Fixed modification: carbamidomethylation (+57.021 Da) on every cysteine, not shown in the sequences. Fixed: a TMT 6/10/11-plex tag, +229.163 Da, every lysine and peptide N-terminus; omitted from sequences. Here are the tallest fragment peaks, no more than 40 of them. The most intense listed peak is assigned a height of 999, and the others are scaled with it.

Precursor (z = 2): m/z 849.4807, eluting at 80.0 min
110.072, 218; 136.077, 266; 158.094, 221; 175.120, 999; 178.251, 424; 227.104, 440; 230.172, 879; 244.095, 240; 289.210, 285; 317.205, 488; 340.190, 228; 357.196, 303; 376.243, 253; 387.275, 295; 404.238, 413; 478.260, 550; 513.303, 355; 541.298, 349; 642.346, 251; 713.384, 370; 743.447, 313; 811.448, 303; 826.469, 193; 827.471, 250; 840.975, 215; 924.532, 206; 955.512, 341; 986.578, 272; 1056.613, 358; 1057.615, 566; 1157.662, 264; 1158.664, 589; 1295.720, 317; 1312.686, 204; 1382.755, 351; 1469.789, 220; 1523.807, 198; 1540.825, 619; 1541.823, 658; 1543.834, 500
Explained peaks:
175.120: y1
387.275: y3
743.447: y6
1056.613: y9
1157.662: y10
317.205: b1
404.238: b2
541.298: b3
642.346: b4
713.384: b5
826.469: b6
955.512: b7
478.260: b7^2
158.094: y1-17
289.210: a1
376.243: a2
513.303: a3
244.095: int NE
110.072: immonium H
230.172: whole tag
Top candidate: SSHTALELNEVLR
Posterior probability: 0.99
Modified residues: only the fixed ones | Molecular formula: C70[13C]4H125N20[15N]O24 | Calculated monoisotopic mass: 1696.9311 Da | Bond coverage: 9 of 12 | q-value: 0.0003 | Source protein: Carboxyl-terminal protease (Dhaf_4739, B8FYY2) | Protein positions: 212-224 | Measured neutral mass: 1696.947 Da | Termini: one end was not made by the enzyme

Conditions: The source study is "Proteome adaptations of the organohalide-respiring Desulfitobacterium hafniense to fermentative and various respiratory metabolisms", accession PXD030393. The sample was sourced from Desulfitobacterium hafniense DCB-2. Conditions of this sample: strain: DCB-2; material: cells; extract: OFF-Gel peptide fraction; fraction: 05. The digest was prepared with trypsin. Spectra were recorded on Orbitrap Fusion Lumos using HCD fragmentation.